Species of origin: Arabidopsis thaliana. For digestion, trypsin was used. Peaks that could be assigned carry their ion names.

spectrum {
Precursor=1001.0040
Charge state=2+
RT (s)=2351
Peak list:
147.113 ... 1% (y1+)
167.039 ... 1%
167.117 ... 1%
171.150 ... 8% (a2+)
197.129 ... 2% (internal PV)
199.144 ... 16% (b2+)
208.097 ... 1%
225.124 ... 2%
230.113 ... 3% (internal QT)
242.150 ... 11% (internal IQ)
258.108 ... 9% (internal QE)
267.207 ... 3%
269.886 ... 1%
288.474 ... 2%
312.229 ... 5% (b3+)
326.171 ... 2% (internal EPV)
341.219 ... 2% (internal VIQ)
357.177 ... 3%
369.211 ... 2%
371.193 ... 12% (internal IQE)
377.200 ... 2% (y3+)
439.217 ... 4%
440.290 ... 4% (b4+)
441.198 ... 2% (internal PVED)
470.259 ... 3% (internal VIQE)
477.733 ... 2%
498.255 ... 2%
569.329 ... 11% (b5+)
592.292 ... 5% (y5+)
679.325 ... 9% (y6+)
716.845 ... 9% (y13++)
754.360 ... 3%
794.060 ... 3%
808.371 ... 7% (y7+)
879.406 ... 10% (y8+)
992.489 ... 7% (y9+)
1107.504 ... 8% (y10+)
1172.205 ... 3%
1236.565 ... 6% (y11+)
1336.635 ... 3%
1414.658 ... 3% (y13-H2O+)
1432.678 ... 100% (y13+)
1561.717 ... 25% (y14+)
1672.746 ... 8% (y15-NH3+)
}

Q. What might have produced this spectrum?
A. VVIQEPVEDLAESSQTEK (99%)

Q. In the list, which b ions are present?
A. b2, b3, b4 and b5.

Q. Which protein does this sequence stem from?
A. Eukaryotic translation initiation factor 2 subunit beta (EIF2B, Q41969), residues 29 to 46; it is shared, with other genes numbering 1.